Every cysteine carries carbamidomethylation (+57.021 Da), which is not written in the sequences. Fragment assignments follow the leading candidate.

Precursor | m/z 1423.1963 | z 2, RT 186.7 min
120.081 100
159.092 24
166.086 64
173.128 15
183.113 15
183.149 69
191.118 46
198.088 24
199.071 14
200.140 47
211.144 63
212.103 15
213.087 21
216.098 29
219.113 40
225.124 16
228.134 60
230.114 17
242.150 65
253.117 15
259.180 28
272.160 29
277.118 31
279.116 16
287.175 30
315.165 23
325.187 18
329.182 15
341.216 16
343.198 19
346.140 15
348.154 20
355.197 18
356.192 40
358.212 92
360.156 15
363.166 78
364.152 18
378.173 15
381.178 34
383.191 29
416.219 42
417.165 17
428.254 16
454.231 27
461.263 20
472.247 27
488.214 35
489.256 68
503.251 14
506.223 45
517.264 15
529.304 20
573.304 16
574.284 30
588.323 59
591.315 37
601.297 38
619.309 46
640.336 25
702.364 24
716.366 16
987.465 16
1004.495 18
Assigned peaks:
166.086 → y1
253.117 → y2
381.178 → y3
219.113 → b2
348.154 → b3
506.223 → b5
619.309 → b6
716.366 → b7
363.166 → y3-18
364.152 → y3-17
488.214 → b5-18
601.297 → b6-18
191.118 → a2
591.315 → a6
272.160 → internal TGL
315.165 → internal SLN
329.182 → internal LQS
341.216 → internal LNL
356.192 → internal NLQ
358.212 → internal PIF
428.254 → internal SLNL
489.256 → internal PIFM
588.323 → internal PIFMV
702.364 → internal PIFMVN
120.081 → imm. F
159.092 → imm. W
Rank 1: AFETGLPIFMVNSNTWQTSLNLQSF
ID confidence: high, 90%
Other contenders: nothing close
Mass error: -0.4 ppm | Backbone bonds with an ion: 8 of 24 | Cleavage: one end was not made by the enzyme | Residues the ladder does not order: A1-F2, T4-G5, I8-L22

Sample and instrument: Organisms in this study: Candida albicans and Proteus mirabilis HI4320. Proteolytic enzyme: trypsin. Instrument for these spectra: Q Exactive HF.